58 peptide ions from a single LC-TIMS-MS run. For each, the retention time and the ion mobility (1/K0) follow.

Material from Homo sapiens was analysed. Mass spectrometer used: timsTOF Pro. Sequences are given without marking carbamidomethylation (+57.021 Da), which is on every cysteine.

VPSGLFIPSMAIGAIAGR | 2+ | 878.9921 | 97.2 min | 1.102
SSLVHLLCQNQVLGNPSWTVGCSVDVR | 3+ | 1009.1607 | 81.8 min | 1.077
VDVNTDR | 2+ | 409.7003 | 15.1 min | 0.761
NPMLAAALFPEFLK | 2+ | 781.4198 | 102.1 min | 1.061
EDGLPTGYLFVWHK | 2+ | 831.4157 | 79.0 min | 1.087
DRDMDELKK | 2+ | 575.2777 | 15.3 min | 0.884
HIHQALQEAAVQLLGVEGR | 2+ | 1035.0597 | 65.2 min | 1.208
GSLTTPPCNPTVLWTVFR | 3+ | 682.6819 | 92.4 min | 0.895
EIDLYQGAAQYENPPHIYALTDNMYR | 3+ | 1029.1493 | 80.1 min | 1.070
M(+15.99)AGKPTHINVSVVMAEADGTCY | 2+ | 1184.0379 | 59.5 min | 1.283
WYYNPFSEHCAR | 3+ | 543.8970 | 53.7 min | 0.858
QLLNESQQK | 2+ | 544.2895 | 20.7 min | 0.862
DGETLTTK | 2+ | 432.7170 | 16.0 min | 0.778
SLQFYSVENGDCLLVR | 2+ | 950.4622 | 75.7 min | 1.154
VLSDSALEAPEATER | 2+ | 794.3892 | 46.1 min | 1.042
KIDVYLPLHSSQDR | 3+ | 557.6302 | 46.4 min | 0.886
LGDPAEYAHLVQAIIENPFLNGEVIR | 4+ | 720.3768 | 109.0 min | 0.968
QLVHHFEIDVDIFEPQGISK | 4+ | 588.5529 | 76.1 min | 0.891
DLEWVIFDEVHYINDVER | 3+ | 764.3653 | 102.5 min | 0.915
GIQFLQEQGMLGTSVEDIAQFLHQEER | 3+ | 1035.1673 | 104.7 min | 1.069
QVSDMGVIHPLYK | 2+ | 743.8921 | 49.7 min | 1.050
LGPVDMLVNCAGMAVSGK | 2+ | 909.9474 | 86.4 min | 1.137
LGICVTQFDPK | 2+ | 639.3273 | 61.8 min | 0.972
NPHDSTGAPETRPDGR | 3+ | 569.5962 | 14.4 min | 0.845
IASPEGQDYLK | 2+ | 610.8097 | 39.4 min | 0.923
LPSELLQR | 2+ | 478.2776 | 43.9 min | 0.828
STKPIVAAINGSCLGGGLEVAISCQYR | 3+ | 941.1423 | 76.4 min | 1.044
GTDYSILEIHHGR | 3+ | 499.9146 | 38.0 min | 0.795
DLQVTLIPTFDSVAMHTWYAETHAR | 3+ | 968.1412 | 99.7 min | 1.177
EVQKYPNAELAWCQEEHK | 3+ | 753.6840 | 41.9 min | 0.972
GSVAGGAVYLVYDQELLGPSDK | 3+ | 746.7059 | 82.4 min | 0.864
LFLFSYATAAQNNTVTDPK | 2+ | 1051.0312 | 78.4 min | 1.243
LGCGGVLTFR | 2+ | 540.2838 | 52.5 min | 0.879
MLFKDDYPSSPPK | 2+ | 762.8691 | 43.8 min | 1.059
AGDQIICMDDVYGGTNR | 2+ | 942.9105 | 60.3 min | 1.129
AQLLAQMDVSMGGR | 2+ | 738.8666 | 62.0 min | 1.015
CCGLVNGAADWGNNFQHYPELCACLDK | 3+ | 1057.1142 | 75.9 min | 1.078
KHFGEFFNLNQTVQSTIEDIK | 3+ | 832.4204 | 79.6 min | 0.986
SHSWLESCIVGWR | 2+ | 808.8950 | 67.0 min | 1.049
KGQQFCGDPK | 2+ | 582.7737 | 5.5 min | 0.888
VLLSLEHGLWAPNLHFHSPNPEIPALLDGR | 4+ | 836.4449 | 89.5 min | 0.975
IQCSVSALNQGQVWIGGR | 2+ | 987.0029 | 63.5 min | 1.164
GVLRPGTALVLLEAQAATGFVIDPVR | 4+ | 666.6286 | 103.1 min | 0.972
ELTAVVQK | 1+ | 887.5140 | 28.8 min | 1.199
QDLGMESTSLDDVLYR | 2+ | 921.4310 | 74.1 min | 1.141
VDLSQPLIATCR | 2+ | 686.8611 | 56.5 min | 0.986
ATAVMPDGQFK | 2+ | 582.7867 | 39.7 min | 0.886
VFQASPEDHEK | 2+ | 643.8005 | 19.7 min | 0.967
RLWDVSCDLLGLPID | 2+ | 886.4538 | 101.4 min | 1.105
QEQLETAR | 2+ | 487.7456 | 16.0 min | 0.831
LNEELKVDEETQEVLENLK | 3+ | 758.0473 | 76.7 min | 0.877
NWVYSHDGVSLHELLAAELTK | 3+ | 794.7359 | 77.4 min | 1.014
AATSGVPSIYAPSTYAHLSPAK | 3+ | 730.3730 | 59.7 min | 0.963
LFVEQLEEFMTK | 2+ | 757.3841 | 94.8 min | 1.038
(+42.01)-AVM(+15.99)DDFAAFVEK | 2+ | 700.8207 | 59.4 min | 0.985
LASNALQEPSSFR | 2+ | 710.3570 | 45.3 min | 0.982
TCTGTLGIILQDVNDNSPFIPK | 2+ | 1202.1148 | 99.4 min | 1.263
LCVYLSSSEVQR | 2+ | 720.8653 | 49.5 min | 1.011